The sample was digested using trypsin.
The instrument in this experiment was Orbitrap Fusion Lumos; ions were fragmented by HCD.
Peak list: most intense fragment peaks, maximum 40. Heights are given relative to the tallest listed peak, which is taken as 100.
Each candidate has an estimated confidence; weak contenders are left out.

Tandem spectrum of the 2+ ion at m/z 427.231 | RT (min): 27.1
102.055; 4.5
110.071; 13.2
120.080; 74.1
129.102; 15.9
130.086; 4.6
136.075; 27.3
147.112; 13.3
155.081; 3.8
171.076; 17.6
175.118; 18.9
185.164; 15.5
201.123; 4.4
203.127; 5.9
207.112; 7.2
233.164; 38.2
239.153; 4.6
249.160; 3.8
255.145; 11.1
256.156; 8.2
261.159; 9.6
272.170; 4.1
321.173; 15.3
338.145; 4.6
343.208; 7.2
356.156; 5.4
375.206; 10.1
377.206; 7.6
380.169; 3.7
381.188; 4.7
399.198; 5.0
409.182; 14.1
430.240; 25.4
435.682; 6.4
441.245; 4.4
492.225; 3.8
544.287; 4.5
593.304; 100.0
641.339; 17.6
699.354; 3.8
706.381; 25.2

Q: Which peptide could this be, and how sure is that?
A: FLYSAPR (near certain)

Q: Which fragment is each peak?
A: {"y(5)": 593.304, "imm(F)": 120.080, "a(2)": 233.164, "imm(Y)": 136.075, "y(4)": 430.240, "y(6)": 706.381, "y(1)": 175.118, "y(2)-17": 255.145, "b(2)": 261.159, "y(4)-17^2": 207.112, "y(3)": 343.208, "y(2)": 272.170}

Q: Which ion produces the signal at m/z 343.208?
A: m/z: 343.208 | Ion: y(3) | Description: the last 3 residues (APR), charge 1+

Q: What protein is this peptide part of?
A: Protein TASOR (TASOR, Q9UK61), residues 587 to 593.